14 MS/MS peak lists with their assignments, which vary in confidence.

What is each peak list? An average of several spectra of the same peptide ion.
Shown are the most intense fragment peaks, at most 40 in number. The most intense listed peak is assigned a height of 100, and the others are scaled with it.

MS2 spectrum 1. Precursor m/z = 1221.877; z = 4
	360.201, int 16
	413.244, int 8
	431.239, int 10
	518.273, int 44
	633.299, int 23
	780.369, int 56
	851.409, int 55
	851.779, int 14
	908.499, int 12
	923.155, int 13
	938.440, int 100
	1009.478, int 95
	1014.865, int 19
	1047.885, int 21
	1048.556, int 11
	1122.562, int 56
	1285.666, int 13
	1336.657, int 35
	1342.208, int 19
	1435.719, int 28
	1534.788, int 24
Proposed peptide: RLDAQGRPIPLIAETGGMN[Deamidated]AMIVDSSALTEQVVIDVLASAFDSAGQR
Confidence in the match: 60%
Alternatives: another sequence or form 40%
Peak labels:
360.201: y3
431.239: y4
518.273: y5
633.299: y6
780.369: y7
851.409: y8
938.440: y9
1009.478: y10
1122.562: y11
1336.657: y13

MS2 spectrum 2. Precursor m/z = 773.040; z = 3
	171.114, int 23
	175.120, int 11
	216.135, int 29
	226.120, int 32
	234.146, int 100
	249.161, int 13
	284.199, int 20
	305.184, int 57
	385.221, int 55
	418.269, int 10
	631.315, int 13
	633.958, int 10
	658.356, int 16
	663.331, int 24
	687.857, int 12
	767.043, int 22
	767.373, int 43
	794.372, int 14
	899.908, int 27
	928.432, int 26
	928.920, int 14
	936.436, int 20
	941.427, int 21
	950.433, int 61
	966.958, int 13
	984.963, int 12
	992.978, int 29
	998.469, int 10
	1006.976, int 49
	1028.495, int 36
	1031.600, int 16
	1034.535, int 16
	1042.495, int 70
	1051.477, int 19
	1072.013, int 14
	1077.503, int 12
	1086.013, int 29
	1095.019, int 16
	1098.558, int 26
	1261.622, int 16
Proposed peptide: RLDFMMQEFNRESNTLASK
Confidence in the match: 99%
Alternatives: none
Monoisotopic mass: 2316.0991 Da | Intensity explained: 64% | Organism: Escherichia coli
Peak labels:
216.135: y2-H2O
234.146: y2
305.184: y3
385.221: b3
418.269: y4
663.331: b5
767.043: precursor-H2O³⁺
767.373: precursor-NH3³⁺
794.372: b6
899.908: b14²⁺
941.427: b15-H2O²⁺
950.433: b15²⁺
966.958: y16²⁺
998.469: b16-NH3²⁺
1006.976: b16²⁺
1042.495: b17²⁺
1051.477: b8
1072.013: y18-H2O²⁺
1077.503: b18-NH3²⁺
1086.013: b18²⁺

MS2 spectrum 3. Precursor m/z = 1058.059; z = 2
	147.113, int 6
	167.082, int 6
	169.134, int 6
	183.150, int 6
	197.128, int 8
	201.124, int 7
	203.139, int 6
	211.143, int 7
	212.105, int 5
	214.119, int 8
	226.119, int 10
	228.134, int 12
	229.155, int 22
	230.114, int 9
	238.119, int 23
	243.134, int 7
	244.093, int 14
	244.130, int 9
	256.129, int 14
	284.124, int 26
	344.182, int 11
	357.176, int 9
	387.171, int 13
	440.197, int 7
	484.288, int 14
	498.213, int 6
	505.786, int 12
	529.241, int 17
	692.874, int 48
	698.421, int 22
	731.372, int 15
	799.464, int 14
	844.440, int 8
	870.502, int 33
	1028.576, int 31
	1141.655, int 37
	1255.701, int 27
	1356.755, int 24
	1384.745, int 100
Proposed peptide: RIVDTLTASALNEPSAMAAAL
Confidence in the match: 90%
Alternatives: none
Monoisotopic mass: 2114.1042 Da | Intensity explained: 77% | Organism: Escherichia coli
Peak labels:
203.139: y2
212.105: internal-ASA-H2O
214.119: internal-AAA
228.134: internal-LN
230.114: internal-ASA
238.119: internal-PSA-H2O
244.093: internal-NE
256.129: internal-PSA
357.176: internal-LNE
387.171: internal-PSAM
484.288: b4
505.786: b10-H2O²⁺
529.241: internal-PSAMAA
692.874: b13²⁺
698.421: b6
731.372: y8
799.464: b7
870.502: b8
1028.576: b10
1141.655: b11
1255.701: b12
1356.755: a13
1384.745: b13

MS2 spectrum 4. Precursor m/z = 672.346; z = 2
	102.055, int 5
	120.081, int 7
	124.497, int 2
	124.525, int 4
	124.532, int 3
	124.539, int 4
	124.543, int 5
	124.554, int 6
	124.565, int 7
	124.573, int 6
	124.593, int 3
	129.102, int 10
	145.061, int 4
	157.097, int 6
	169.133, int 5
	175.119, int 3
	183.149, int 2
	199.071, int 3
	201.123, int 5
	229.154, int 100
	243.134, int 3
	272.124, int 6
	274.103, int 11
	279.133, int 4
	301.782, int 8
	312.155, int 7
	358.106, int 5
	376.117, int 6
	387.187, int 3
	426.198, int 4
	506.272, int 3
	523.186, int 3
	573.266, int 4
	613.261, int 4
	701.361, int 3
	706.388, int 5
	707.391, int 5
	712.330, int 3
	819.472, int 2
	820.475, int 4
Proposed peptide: SGELPVDNFGVPL
Confidence in the match: 90%
Alternatives: none
Monoisotopic mass: 1342.6769 Da | Intensity explained: 58% | Organism: Escherichia coli
Peak labels:
102.055: imm. E
120.081: imm. F
129.102: internal-GV-CO
145.061: b2
157.097: internal-GV
229.154: y2
243.134: internal-EL
274.103: b3
312.155: internal-PVD
387.187: b4
426.198: internal-PVDN
573.266: internal-PVDNF

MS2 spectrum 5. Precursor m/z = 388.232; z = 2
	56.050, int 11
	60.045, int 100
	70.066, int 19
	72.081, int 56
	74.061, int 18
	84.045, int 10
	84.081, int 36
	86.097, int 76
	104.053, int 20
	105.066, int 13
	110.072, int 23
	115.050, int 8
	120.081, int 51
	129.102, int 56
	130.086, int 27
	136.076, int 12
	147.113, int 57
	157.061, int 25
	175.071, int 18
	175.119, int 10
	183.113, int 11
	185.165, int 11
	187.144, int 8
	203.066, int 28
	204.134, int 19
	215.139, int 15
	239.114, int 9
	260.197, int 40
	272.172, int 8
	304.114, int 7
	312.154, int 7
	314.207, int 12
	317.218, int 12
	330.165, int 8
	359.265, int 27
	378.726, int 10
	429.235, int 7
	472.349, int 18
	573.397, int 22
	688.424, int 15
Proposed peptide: SN[Deamidated]TIVLK
Confidence in the match: 99%
Alternatives: none
Monoisotopic mass: 774.4487 Da | Intensity explained: 70% | Organism: Escherichia coli
Peak labels:
60.045: a1
72.081: imm. V
74.061: imm. T
84.081: imm. K-NH3
86.097: imm. L/I
129.102: y1-H2O
130.086: y1-NH3
147.113: y1
175.071: a2
187.144: internal-TI-CO
203.066: b2
215.139: internal-TI
260.197: y2
304.114: b3
312.154: internal-N[Deamidated]TI-H2O
314.207: internal-TIV
330.165: internal-N[Deamidated]TI
359.265: y3
429.235: internal-N[Deamidated]TIV
472.349: y4
573.397: y5
688.424: y6

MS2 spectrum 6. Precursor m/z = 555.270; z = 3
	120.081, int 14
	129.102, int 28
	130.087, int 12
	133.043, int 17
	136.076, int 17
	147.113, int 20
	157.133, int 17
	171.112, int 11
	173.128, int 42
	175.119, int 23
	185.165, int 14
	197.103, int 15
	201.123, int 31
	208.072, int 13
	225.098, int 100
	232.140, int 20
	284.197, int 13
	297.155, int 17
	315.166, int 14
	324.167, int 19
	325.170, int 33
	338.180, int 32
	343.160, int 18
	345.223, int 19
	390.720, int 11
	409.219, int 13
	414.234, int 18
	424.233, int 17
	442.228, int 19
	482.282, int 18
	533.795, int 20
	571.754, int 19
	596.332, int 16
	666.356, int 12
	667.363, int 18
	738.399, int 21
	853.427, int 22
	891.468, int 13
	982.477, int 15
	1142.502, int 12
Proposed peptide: SHIALC[Carbamidomethyl]EDAANHIGR
Confidence in the match: 99%
Alternatives: none
Monoisotopic mass: 1662.7896 Da | Intensity explained: 47% | Organism: Escherichia coli
Peak labels:
133.043: imm. C(cam)
171.112: internal-IG
175.119: y1
197.103: a2
225.098: b2
232.140: y2
338.180: b3
345.223: y3
409.219: b4
482.282: y4
571.754: y10²⁺
596.332: y5
667.363: y6
738.399: y7
853.427: y8
982.477: y9
1142.502: y10

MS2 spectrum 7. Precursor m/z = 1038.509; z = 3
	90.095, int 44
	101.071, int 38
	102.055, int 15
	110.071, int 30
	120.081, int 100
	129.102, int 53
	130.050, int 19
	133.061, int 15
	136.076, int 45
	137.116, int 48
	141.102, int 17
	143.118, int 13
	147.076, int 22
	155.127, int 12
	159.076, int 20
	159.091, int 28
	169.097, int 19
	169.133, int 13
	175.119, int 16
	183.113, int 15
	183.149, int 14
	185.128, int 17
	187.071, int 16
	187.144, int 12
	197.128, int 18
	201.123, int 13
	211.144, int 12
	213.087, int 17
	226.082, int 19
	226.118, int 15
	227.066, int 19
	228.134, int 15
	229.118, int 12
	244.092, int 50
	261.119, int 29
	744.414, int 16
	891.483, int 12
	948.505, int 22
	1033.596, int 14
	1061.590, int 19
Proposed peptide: RIQQAFFGLFTGETEDKWGWLDQVNQ
Confidence in the match: 60%
Alternatives: another sequence or form 40%
Peak labels:
101.071: imm. Q
102.055: imm. E
120.081: imm. F
130.050: y1-NH3
147.076: y1
159.091: imm. W
244.092: y2-NH3
261.119: y2
744.414: b6
891.483: b7
948.505: b8
1033.596: a9
1061.590: b9

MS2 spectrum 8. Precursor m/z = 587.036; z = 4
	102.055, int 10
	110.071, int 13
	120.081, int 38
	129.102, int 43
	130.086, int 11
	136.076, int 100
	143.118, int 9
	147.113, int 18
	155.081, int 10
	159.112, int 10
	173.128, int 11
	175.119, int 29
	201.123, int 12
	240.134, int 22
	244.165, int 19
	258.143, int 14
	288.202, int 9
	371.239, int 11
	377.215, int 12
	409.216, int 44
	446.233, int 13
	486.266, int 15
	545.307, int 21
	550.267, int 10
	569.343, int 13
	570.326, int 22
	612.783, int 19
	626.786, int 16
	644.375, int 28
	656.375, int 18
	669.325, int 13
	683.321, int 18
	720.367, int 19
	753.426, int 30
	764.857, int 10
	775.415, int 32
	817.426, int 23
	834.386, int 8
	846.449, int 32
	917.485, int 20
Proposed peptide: SDKFGEGRDPYLYPGLDIM[Oxidation]R
Confidence in the match: 90%
Alternatives: none
Monoisotopic mass: 2344.1158 Da | Intensity explained: 49% | Organism: Escherichia coli
Peak labels:
102.055: imm. E
120.081: imm. F
136.076: imm. Y
175.119: y1
371.239: y3-CH4SO
377.215: y7-CH4SO²⁺
409.216: y7²⁺
486.266: y4-CH4SO
550.267: y4
626.786: b11²⁺
656.375: y6-CH4SO
683.321: b12²⁺
720.367: y6
753.426: y7-CH4SO
764.857: b13²⁺
817.426: y7

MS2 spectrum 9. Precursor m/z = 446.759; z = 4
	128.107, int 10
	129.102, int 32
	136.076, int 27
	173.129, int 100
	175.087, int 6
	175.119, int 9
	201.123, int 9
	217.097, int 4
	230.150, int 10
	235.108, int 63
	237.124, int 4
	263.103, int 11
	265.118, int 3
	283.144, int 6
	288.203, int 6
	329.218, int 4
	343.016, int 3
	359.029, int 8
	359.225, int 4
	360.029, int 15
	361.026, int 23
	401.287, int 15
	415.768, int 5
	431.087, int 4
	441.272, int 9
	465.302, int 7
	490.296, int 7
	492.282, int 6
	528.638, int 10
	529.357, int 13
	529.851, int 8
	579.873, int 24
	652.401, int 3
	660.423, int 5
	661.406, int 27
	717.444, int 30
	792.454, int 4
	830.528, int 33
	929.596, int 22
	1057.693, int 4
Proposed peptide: SIDFYTKVLGMKLLR
Confidence in the match: 99%
Alternatives: none
Monoisotopic mass: 1783.0066 Da | Intensity explained: 78% | Organism: Escherichia coli
Peak labels:
136.076: imm. Y
173.129: a2
175.119: y1
201.123: b2
230.150: internal-TK
235.108: internal-DF-CO
237.124: internal-YT-CO
263.103: internal-DF
265.118: internal-YT
288.203: y2
329.218: internal-TKV
359.225: y6²⁺
401.287: y3
415.768: y7²⁺
441.272: y11³⁺
465.302: y8²⁺
490.296: y12³⁺
492.282: internal-YTKV
528.638: y13³⁺
579.873: y10²⁺
652.401: y11-H2O²⁺
660.423: y5
661.406: y11²⁺
717.444: y6
792.454: y13²⁺
830.528: y7
929.596: y8
1057.693: y9

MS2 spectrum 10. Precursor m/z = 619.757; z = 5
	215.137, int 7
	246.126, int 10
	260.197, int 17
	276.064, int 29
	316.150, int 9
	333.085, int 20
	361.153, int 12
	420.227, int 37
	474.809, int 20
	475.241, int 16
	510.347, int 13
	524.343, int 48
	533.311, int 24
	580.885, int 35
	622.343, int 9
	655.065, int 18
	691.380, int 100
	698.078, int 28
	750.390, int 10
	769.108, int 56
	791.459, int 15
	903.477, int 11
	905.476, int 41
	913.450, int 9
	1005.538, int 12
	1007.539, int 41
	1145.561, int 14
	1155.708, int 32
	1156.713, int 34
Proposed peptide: RRVPLGVIGVIYEARPNVTVDVASLC[Carbamidomethyl]LK
Confidence in the match: 90%
Alternatives: none
Monoisotopic mass: 3093.7485 Da | Intensity explained: 55% | Organism: Escherichia coli
Peak labels:
260.197: y2
316.150: internal-TVD
361.153: internal-SLC[Carbamidomethyl]
420.227: y3
474.809: b9²⁺
524.343: b10²⁺
533.311: y4
580.885: b11²⁺
691.380: y6
769.108: b21³⁺
905.476: y8

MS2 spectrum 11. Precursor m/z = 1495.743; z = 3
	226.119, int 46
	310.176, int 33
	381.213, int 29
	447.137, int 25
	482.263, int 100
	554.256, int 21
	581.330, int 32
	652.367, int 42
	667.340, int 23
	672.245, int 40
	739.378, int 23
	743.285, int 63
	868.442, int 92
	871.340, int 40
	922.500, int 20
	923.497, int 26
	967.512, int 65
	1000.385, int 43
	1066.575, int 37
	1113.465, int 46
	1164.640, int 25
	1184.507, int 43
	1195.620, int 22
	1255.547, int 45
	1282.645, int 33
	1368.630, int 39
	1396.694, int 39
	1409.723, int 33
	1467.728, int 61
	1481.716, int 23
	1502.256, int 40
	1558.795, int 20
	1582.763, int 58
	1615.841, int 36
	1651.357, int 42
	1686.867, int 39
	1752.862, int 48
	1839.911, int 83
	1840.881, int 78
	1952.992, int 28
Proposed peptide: SEDDPQAQELAALIADKGPQAALAEISGLDANSEVVSEAVTAYK
Confidence in the match: 99%
Alternatives: none
Monoisotopic mass: 4484.2082 Da | Intensity explained: 86%
Peak labels:
226.119: internal-PQ
310.176: y2
381.213: y3
447.137: b4
482.263: y4
554.256: internal-PQAQE
581.330: y5
652.367: y6
667.340: internal-PQAQEL
672.245: b6
743.285: b7
868.442: y8
871.340: b8
967.512: y9
1000.385: b9
1066.575: y10
1113.465: b10
1184.507: b11
1195.620: y11
1255.547: b12
1282.645: y12
1368.630: b13
1396.694: y13
1409.723: y28²⁺
1467.728: y14
1481.716: b14
1582.763: y15
1615.841: y32²⁺
1651.357: y33²⁺
1686.867: y34²⁺
1752.862: y17
1839.911: y18
1952.992: y19

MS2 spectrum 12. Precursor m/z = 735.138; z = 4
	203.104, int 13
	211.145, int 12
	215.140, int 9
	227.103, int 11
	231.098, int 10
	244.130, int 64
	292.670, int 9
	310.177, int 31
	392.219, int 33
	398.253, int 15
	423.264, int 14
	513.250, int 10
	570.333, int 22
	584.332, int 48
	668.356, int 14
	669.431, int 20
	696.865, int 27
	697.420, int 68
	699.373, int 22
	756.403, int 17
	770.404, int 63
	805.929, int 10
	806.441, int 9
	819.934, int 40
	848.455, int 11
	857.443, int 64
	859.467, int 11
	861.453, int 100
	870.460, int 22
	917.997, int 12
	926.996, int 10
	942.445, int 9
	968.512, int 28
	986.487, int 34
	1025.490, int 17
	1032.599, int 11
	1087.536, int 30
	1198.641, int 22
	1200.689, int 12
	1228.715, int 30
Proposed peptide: RQLWIPEGFAHGFLVLSETAEFVYK
Confidence in the match: 90%
Alternatives: none
Monoisotopic mass: 2936.5225 Da | Intensity explained: 62%
Peak labels:
203.104: internal-ET-CO
211.145: internal-IP
227.103: internal-PE
231.098: internal-ET
292.670: b4²⁺
310.177: y2
392.219: y3-NH3
398.253: b3
584.332: b4
668.356: b11²⁺
669.431: a5
696.865: b12²⁺
697.420: b5
756.403: y6
770.404: b13²⁺
857.443: y7
861.453: y15-H2O²⁺
870.460: y15²⁺
986.487: y8
1198.641: b10

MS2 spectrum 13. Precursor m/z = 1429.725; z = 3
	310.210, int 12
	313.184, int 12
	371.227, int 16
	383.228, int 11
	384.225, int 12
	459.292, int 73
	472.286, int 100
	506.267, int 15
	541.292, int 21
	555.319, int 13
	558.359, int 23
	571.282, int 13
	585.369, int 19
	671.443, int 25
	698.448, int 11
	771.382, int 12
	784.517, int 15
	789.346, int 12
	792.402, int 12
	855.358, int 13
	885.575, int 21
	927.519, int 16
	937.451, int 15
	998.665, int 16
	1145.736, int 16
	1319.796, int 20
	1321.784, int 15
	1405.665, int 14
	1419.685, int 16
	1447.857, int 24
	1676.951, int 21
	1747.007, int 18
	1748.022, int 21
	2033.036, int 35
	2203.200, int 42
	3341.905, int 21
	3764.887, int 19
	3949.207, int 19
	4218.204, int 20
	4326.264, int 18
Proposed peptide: SIAVTTTDPTN[Deamidated]TGVSTTSSSSLTGSN[Deamidated]AADLQSSFLTLLVAQLK
Confidence in the match: 90%
Alternatives: none
Monoisotopic mass: 4286.1541 Da | Intensity explained: 50% | Organism: Escherichia coli
Peak labels:
313.184: internal-AQL
371.227: b4
459.292: y4
472.286: b5
555.319: b6-H2O
558.359: y5
671.443: y6
771.382: b8-H2O
784.517: y7
885.575: y8
998.665: y9
1145.736: y10
1319.796: y12
1447.857: y13
1747.007: y16
1748.022: y16 iso1

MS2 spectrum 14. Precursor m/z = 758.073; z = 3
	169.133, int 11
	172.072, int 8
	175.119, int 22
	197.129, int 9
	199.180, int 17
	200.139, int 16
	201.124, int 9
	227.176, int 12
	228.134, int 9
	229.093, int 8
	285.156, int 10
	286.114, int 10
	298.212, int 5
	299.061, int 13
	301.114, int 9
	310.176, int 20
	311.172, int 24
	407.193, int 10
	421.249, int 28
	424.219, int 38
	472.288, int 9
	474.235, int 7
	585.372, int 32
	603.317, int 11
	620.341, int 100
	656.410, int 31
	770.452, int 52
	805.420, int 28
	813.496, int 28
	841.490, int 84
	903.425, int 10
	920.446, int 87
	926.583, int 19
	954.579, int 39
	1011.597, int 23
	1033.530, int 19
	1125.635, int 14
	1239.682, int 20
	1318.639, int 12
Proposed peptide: RLTTIANALGNNIN[Deamidated]GQPVNYK
Confidence in the match: 99%
Alternatives: none
Monoisotopic mass: 2271.1971 Da | Intensity explained: 90% | Organism: Escherichia coli
Peak labels:
169.133: internal-PV-CO
172.072: internal-GN
197.129: internal-PV
228.134: b4-NH3²⁺
229.093: internal-NN
285.156: internal-LGN
286.114: internal-GNN
301.114: internal-N[Deamidated]GQ
310.176: y2
311.172: internal-PVN
407.193: y3-NH3
421.249: b8²⁺
424.219: y3
472.288: b4
474.235: internal-PVNY
585.372: b5
603.317: y5-NH3
620.341: y5
656.410: b6
770.452: b7
805.420: y7
813.496: a8
841.490: b8
903.425: y8-NH3
920.446: y8
926.583: a9
954.579: b9
1011.597: b10
1033.530: y9
1125.635: b11
1239.682: b12
1318.639: y12

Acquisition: The biological material was derived from Escherichia coli. Fragmentation was carried out by HCD.